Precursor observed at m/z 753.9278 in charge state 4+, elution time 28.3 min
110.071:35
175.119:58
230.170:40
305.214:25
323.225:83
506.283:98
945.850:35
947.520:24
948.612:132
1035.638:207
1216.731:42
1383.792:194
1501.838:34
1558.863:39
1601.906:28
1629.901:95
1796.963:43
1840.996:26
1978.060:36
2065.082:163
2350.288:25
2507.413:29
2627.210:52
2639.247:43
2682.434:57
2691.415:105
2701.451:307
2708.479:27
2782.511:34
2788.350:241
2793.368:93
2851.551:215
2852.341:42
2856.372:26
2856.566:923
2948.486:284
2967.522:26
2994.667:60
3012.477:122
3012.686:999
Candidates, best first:
1. [TMTpro]-GGPK[TMTpro]PGGGPGMGAPGGHPK[TMTpro]PPHR | 0.90
Monoisotopic mass: 3011.6810 Da; Precursor mass error: +0.4 ppm; Intensity explained: 44%; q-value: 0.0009; Species: Rattus norvegicus; Measured neutral mass: 3011.682 Da
Fragment ions: 175.119 y1+ +R, 506.283 y4+ +PPH, 1035.638 y6+ +PK[TMTpro], 1383.792 y10+, 1796.963 y15+, 2065.082 y19+, 948.612 b4+, 1216.731 b8+, 1501.838 b11+ +PGM, 1558.863 b12+ +G, 1629.901 b13+ +A, 1840.996 b16+ +PGG, 1978.060 b17+ +H, 2507.413 b19+ +PK[TMTpro], 1601.906 a13+, 3012.686 prec+, 110.071 Imm-H, 305.214 intact tag

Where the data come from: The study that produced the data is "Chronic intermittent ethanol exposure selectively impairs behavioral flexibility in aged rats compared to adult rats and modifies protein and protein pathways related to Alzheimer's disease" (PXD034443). This one is from Rattus norvegicus. Proteins were subjected to digestion with trypsin. The instrument was Q Exactive HF.